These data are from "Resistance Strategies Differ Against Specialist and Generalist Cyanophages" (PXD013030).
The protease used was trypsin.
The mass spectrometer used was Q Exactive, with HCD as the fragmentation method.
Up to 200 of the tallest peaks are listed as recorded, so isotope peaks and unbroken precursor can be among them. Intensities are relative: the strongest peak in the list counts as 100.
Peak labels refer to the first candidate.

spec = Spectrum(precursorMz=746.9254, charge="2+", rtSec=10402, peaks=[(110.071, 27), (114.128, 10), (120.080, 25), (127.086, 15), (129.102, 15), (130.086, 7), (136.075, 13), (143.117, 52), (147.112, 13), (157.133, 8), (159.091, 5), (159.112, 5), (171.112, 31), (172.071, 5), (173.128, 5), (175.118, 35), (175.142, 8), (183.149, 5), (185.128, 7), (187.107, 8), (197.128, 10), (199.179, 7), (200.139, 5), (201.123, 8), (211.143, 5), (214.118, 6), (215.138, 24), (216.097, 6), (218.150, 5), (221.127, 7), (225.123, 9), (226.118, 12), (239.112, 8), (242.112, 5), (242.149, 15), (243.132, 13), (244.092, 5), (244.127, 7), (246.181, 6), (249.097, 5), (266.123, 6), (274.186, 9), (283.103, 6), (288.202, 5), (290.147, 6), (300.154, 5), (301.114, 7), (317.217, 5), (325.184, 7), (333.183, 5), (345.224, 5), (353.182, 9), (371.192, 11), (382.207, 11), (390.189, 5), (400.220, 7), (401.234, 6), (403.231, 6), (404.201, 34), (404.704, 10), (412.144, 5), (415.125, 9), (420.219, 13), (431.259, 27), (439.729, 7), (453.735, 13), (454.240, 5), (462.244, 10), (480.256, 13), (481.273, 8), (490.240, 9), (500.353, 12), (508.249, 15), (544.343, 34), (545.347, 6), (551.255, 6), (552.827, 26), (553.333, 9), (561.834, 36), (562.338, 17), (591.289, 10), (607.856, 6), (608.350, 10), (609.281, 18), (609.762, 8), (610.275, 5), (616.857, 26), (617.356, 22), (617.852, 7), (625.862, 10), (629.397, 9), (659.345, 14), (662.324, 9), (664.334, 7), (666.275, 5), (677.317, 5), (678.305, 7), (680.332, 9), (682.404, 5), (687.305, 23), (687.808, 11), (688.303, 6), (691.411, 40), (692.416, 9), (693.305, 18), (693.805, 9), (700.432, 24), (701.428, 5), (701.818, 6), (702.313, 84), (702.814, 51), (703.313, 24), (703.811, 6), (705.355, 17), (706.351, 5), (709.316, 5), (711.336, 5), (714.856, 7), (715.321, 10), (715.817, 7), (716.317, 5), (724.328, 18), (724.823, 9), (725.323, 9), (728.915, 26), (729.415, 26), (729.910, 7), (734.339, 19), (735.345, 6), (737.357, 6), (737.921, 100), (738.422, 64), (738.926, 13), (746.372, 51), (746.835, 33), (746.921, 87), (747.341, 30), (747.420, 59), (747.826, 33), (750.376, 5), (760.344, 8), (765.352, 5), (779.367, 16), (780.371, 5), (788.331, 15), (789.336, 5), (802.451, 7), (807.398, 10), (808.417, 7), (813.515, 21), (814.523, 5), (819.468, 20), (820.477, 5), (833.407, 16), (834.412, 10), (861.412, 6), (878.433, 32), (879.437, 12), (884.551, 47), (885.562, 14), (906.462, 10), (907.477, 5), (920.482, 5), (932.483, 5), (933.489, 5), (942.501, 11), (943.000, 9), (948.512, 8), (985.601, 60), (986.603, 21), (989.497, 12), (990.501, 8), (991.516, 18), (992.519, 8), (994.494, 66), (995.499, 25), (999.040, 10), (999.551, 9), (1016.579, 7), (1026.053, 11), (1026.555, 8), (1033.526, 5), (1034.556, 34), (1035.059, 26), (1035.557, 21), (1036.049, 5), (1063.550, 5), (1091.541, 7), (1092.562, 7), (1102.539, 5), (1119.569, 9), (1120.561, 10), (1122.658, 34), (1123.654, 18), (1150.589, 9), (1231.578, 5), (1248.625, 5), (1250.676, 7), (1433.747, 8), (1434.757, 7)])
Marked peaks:
m/z 175.118: y1
m/z 288.202: y2
m/z 500.353: y4
m/z 629.397: y5
m/z 700.432: y6
m/z 813.515: y7
m/z 884.551: y8
m/z 985.601: y9
m/z 1122.658: y10
m/z 561.834: y10++
m/z 625.862: y11++
m/z 682.404: y12++
m/z 243.132: b2
m/z 371.192: b3
m/z 508.249: b4
m/z 680.332: b6
m/z 1092.562: b10
m/z 552.827: y10-H2O++
m/z 616.857: y11-H2O++
m/z 225.123: b2-H2O
m/z 353.182: b3-H2O
m/z 490.240: b4-H2O
m/z 591.289: b5-H2O
m/z 662.324: b6-H2O
m/z 215.138: a2
m/z 480.256: a4
m/z 737.921: precursor-H2O++
m/z 746.921: precursor++
m/z 300.154: internal AEV
m/z 110.071: immonium H
m/z 553.333: y10-H2O++ 13C
m/z 562.338: y10++ 13C
m/z 617.356: y11-H2O++ 13C
m/z 617.852: y11-H2O++ 13C2
m/z 738.422: precursor-H2O++ 13C
m/z 738.926: precursor-H2O++ 13C2
m/z 747.420: precursor++ 13C
m/z 814.523: y7 13C
m/z 885.562: y8 13C
m/z 986.603: y9 13C
m/z 1123.654: y10 13C
Call: EIQHTALAEVLLR
Reliability: near certain, 99%
Elemental formula: C66H113N19O20
Mass error: -3.1 ppm
Matched intensity: 33%
Cleavages seen: 12 of 12
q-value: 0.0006
Order not fixed by the main ion series: none